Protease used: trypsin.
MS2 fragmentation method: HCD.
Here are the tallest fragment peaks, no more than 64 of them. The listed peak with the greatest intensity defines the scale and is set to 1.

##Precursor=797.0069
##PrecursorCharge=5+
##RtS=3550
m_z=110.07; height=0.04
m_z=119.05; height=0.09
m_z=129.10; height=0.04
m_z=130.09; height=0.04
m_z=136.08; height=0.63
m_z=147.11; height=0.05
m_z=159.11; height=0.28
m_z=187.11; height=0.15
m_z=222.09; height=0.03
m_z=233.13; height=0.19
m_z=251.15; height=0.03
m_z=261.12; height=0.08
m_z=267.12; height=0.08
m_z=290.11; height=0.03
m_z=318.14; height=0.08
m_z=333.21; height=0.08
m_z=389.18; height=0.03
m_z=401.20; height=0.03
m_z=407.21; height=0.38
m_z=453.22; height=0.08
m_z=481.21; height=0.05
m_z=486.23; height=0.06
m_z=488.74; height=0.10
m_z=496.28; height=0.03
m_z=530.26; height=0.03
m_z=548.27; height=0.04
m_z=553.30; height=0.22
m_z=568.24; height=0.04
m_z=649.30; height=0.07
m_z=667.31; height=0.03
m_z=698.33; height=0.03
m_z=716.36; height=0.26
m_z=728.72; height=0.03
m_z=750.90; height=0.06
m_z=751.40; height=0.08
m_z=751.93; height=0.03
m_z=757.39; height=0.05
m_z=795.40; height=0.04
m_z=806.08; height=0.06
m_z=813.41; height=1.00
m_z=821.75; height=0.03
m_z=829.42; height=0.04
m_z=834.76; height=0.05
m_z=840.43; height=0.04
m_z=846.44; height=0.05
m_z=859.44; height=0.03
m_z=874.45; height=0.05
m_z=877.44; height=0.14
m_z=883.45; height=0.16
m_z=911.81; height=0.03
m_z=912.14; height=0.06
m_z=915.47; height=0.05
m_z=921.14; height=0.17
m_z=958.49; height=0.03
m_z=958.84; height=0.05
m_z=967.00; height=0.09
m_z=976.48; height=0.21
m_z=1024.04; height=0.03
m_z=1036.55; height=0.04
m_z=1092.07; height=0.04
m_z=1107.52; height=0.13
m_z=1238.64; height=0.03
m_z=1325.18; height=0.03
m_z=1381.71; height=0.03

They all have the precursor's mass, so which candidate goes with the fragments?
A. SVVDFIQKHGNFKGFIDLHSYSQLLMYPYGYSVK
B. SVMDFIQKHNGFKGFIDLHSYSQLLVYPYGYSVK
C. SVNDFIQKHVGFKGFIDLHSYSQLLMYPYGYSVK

(A)
b and y ions matched to peaks: 20 for A, 13 for B and 18 for C.

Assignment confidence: 99%
Fragment matches: 110.07: H immonium, 129.10: y1-H2O, 130.09: y1-NH3, 136.08: Y immonium, 147.11: y1, 159.11: a2, 187.11: b2, 233.13: internal-YP-CO, 251.15: internal-LH, 261.12: internal-YP, 318.14: internal-PYG, 333.21: y3, 401.20: b4, 407.21: y7^2, 481.21: internal-YPYG, 488.74: y8^2, 496.28: y4, 530.26: b5-H2O, 548.27: b5, 553.30: y5, 568.24: internal-PYGYS, 667.31: internal-PYGYSV, 716.36: y6, 750.90: b13^2, 751.40: b13^2+i, 757.39: b20^3, 795.40: y7-H2O, 813.41: y7, 883.45: b23^3, 921.14: b24^3, 958.49: b17-NH3^2, 958.84: b25^3, 967.00: b17^2, 976.48: y8, 1036.55: b9-H2O, 1092.07: b19^2, 1107.52: y9